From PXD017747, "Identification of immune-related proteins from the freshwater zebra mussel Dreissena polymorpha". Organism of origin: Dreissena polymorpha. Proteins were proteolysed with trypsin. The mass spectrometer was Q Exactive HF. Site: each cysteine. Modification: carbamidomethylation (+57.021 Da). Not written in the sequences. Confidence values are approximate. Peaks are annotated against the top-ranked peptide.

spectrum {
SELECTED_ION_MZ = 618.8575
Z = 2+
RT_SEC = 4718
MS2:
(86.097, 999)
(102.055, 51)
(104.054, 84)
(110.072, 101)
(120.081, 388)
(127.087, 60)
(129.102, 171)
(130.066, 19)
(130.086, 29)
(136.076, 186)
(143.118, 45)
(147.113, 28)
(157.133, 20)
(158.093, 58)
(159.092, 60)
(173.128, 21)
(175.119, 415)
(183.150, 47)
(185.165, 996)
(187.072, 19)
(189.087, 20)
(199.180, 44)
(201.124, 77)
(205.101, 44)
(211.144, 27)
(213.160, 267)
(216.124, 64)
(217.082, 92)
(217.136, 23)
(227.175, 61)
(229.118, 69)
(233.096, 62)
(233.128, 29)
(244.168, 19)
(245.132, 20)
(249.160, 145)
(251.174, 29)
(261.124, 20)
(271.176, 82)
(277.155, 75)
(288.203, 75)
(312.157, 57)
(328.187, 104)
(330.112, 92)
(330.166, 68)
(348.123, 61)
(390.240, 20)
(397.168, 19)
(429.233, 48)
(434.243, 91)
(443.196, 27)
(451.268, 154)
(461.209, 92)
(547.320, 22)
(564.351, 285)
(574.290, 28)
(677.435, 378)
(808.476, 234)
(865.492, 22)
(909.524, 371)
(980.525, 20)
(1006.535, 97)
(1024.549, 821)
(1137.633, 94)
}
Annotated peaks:
mz,ion
175.119,y1
288.203,y2
451.268,y3
564.351,y4
677.435,y5
808.476,y6
909.524,y7
1024.549,y8
1137.633,y9
213.160,b2
328.187,b3
429.233,b4
158.093,y1-NH3
271.176,y2-NH3
434.243,y3-NH3
547.320,y4-NH3
1006.535,y8-H2O
185.165,a2
189.087,internal DT-CO
199.180,internal IL-CO
201.124,internal LD-CO
205.101,internal TM-CO
217.082,internal DT
217.136,internal MI-CO
227.175,internal IL
229.118,internal LD
233.096,internal TM
245.132,internal MI
249.160,internal LY-CO
277.155,internal LY
312.157,internal LDT-H2O
330.112,internal DTM-H2O
330.166,internal LDT
348.123,internal DTM
390.240,internal ILY
461.209,internal LDTM
86.097,L/I immonium
104.054,M immonium
136.076,Y immonium
Best match: VLDTMILYLR [99%]
PTMs: none
Formula: C57H97N13O15S
Mass error: +4.6 ppm
Matched intensity: 84%
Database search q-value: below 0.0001